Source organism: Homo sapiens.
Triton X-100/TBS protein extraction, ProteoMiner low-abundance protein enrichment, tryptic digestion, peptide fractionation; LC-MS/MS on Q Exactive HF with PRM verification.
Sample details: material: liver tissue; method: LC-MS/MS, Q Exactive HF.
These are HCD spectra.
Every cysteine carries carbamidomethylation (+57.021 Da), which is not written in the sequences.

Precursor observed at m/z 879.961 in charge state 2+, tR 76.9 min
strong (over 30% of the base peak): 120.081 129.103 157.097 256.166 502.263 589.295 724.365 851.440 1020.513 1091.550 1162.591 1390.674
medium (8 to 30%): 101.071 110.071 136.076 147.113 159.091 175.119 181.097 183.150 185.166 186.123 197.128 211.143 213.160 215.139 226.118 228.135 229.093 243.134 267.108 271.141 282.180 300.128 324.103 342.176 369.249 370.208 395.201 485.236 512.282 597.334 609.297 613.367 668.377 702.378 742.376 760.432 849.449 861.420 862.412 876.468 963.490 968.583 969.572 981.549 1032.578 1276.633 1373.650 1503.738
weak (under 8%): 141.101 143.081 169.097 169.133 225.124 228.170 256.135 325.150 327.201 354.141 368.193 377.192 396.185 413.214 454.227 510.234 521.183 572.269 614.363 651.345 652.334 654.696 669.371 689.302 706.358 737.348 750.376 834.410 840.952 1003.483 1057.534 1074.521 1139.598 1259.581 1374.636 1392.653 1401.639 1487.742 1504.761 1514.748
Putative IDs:
  (+43.01)-IVINNAAGNFISPTER: 0.99
Elemental formula: C76H123N23O25; Intensity explained: 61%; Bonds covered: 13 of 15; Source protein: 2,4-dienoyl-CoA reductase [(3E)-enoyl-CoA-producing], mitochondrial (DECR1, Q16698); Order not shown by the fragments: P13-E15
Peak identities: 175.12 y1 | 502.26 y4 | 589.30 y5 | 702.38 y6 | 849.45 y7 | 963.49 y8 | 1020.51 y9 | 1091.55 y10 | 1162.59 y11 | 1276.63 y12 | 1390.67 y13 | 157.10 b1 | 256.17 b2 | 369.25 b3 | 597.33 b5 | 668.38 b6 | 485.24 y4-17 | 572.27 y5-17 | 1003.48 y9-17 | 1074.52 y10-17 | 1373.65 y13-17 | 651.35 b6-17 | 129.10 a1 | 228.17 a2 | 143.08 internal-AA | 185.17 internal-VI-28 | 213.16 internal-VI | 228.14 internal-IN | 229.09 internal-NN | 300.13 internal-NNA | 327.20 internal-VIN | 342.18 internal-INN | 413.21 internal-INNA | 120.08 immonium F